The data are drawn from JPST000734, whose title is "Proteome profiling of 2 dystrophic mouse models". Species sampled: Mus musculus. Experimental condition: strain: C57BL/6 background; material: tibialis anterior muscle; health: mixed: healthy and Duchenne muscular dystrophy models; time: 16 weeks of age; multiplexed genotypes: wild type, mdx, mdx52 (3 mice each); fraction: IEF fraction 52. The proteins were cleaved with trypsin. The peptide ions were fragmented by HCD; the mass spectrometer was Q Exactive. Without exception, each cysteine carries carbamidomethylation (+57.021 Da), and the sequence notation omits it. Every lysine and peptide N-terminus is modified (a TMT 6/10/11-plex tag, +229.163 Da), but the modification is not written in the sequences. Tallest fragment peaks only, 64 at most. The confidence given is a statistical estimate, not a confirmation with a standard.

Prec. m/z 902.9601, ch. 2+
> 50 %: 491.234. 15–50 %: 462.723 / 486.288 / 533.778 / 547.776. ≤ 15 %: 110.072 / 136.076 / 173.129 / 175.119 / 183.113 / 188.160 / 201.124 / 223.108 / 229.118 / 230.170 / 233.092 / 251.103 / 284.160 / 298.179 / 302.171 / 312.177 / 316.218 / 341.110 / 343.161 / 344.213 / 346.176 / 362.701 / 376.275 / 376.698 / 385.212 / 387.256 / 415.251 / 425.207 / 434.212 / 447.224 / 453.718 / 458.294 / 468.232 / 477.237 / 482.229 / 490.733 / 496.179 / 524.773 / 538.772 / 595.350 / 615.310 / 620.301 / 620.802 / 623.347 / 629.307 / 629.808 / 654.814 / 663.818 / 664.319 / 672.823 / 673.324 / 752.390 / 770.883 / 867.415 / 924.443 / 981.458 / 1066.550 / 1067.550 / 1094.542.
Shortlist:
  NAAHEDGGIYSLTVE | 90%
Mods: only the fixed ones; Elemental formula: C75[13C]4H122N19[15N]O28; Calculated monoisotopic mass: 1803.8842 Da; Matched intensity: 75%; Backbone bonds with an ion: 11 of 14; Protein match: Titin (Ttn, A2ASS6); Residues: 19067-19081; Observed mass: 1803.906 Da; Peptide ends: one end was not made by the enzyme; Order taken from the database: L12-E15
Fragment assignments: b1 at 344.213, b2 at 415.251, b3 at 486.288, b4 at 623.347, b5 at 752.390, b6 at 867.415, b7 at 924.443, b7++ at 462.723, b8 at 981.458, b8++ at 491.234, b9 at 1094.542, b9++ at 547.776, b10++ at 629.307, b11++ at 672.823, y2-H2O at 229.118, b7-H2O++ at 453.718, b8-H2O++ at 482.229, b9-H2O++ at 538.772, b10-H2O++ at 620.301, b11-H2O++ at 663.818, b13-H2O++ at 770.883, a1 at 316.218, a2 at 387.256, a3 at 458.294, a4 at 595.350, a9 at 1066.550, internal SL-CO at 173.129, internal SL-H2O at 183.113, internal SL at 201.124, internal YS-CO at 223.108, internal YS-H2O at 233.092, internal YS at 251.103, internal SLT-H2O at 284.160, internal SLT at 302.171, internal DGGI at 343.161, imm H at 110.072, imm Y at 136.076, tag ion at 230.170, b10-H2O++ iso1 at 620.802, b10++ iso1 at 629.808, b11-H2O++ iso1 at 664.319, b11++ iso1 at 673.324, a9 iso1 at 1067.550